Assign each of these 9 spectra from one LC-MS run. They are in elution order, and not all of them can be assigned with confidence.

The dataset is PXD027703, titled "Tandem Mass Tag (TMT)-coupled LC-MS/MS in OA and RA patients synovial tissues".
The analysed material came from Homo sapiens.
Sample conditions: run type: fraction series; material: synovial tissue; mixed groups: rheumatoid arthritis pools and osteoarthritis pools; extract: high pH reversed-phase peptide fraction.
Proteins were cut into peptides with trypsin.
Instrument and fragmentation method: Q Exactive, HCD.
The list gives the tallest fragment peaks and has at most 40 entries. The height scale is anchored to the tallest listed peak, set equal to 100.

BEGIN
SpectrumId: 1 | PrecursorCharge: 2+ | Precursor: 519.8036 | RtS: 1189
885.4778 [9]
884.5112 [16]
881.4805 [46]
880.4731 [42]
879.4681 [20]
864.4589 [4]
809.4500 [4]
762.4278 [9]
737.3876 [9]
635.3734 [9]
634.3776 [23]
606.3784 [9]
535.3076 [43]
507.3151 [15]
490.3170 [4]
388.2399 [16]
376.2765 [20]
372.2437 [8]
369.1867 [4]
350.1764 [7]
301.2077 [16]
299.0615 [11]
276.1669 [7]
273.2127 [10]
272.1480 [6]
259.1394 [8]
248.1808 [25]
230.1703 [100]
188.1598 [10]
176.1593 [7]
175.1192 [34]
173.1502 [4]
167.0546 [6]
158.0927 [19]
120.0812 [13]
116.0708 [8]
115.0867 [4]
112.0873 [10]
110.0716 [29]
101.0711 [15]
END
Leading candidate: unidentified

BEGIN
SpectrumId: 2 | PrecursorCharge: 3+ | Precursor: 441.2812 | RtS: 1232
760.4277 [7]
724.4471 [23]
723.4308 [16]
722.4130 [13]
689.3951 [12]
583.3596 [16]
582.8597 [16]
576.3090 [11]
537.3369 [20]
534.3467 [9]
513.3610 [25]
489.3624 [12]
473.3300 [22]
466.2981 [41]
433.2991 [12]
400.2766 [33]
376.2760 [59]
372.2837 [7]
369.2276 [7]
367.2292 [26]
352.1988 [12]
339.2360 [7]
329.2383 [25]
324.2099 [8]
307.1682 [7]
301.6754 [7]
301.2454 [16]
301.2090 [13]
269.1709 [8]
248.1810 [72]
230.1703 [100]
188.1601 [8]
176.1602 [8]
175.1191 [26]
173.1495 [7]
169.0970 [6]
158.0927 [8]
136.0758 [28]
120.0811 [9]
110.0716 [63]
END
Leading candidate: [TMT6plex]-QGFLLTGK[TMT6plex]
Reliability: 30%
Peak annotations: y1 = 376.2760, y2 = 433.2991, y3 = 534.3467, immonium F = 120.0811, cleaved tag = 230.1703

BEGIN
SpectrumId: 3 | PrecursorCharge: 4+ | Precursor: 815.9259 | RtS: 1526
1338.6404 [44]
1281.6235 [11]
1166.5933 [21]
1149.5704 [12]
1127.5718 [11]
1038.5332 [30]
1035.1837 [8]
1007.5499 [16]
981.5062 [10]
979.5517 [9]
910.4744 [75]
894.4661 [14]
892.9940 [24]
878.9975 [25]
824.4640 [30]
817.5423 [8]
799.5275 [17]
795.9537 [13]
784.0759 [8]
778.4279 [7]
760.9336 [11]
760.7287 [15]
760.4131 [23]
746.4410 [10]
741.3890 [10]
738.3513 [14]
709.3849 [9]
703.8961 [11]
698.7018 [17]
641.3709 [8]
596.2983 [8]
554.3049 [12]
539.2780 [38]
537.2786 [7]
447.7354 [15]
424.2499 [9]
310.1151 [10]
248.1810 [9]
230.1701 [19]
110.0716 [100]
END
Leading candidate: unknown

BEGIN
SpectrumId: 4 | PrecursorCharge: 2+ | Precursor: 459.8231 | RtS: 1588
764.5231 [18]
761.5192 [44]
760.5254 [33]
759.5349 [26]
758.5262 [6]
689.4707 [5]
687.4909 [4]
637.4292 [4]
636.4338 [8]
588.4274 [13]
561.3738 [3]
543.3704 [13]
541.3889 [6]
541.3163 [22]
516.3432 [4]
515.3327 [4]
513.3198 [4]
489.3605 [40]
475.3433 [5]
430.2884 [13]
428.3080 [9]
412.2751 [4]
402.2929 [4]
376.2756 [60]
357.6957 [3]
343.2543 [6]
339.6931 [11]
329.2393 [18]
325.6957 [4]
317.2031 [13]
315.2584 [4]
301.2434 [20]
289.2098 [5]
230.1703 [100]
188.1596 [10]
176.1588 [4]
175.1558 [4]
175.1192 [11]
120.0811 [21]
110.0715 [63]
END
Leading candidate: unassigned

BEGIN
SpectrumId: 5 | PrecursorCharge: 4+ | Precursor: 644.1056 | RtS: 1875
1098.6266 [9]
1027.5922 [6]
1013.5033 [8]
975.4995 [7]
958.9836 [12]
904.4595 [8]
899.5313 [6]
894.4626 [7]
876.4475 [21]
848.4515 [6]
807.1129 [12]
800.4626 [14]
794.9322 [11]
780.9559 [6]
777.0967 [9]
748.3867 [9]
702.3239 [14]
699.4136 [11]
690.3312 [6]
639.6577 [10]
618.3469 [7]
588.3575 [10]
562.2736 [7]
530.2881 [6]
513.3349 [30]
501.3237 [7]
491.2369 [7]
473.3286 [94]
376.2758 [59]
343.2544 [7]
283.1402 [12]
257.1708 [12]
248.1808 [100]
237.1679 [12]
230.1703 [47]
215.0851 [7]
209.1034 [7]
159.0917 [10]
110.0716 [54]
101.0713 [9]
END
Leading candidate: unassigned

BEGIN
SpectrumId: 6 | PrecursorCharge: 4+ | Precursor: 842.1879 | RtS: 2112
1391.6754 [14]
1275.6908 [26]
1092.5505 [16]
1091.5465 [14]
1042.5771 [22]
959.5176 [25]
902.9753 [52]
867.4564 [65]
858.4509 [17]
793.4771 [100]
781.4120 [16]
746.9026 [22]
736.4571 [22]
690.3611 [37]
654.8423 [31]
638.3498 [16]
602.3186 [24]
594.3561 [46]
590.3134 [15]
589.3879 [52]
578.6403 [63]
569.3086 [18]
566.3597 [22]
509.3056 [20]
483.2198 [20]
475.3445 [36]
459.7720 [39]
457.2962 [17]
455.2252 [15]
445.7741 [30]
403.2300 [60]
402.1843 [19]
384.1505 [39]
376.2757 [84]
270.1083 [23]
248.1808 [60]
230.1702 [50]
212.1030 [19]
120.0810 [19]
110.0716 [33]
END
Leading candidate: none found

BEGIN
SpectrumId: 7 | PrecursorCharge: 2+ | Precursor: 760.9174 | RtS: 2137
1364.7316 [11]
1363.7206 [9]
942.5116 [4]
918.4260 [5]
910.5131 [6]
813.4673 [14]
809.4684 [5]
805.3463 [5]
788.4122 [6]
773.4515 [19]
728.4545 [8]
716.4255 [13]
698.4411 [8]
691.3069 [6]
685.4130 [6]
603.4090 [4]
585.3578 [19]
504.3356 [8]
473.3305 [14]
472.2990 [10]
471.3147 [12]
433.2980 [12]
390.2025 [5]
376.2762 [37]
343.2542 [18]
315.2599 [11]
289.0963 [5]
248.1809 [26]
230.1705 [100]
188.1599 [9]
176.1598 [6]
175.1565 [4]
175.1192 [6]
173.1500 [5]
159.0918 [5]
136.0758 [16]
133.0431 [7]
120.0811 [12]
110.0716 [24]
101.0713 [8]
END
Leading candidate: [TMT6plex]-C[Carbamidomethyl]WDNLVQK[TMT6plex]
Reliability: 90%
Peak annotations: y1 = 376.2762, y2 = 504.3356, y3 = 603.4090, b1 = 390.2025, b3 = 691.3069, b4 = 805.3463, b5 = 918.4260, immonium Q = 101.0713, immonium C(cam) = 133.0431, immonium W = 159.0918, cleaved tag = 230.1705

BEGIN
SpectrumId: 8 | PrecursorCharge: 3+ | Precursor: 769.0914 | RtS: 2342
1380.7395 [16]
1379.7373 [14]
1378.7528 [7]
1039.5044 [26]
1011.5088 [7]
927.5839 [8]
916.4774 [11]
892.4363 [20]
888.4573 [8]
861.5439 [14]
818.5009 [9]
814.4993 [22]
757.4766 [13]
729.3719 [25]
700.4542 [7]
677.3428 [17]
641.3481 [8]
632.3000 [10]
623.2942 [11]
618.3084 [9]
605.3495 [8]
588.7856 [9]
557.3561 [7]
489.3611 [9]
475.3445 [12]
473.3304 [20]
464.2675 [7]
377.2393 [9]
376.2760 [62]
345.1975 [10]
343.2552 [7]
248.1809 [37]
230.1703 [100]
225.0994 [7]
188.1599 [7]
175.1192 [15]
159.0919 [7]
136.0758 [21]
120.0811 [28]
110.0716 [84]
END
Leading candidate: unassigned

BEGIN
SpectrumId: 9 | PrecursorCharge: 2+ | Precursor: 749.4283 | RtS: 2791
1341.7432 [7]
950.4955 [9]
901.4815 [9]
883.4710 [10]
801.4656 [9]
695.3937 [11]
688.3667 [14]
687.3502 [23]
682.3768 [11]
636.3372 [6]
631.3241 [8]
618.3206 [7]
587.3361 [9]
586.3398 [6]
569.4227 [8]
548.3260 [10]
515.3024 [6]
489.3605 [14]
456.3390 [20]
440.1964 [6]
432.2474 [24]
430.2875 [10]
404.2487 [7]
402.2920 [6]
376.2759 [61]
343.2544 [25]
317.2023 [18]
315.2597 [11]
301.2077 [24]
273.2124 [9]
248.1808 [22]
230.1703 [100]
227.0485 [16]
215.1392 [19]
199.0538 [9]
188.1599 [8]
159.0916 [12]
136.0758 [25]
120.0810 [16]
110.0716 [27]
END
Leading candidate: no confident match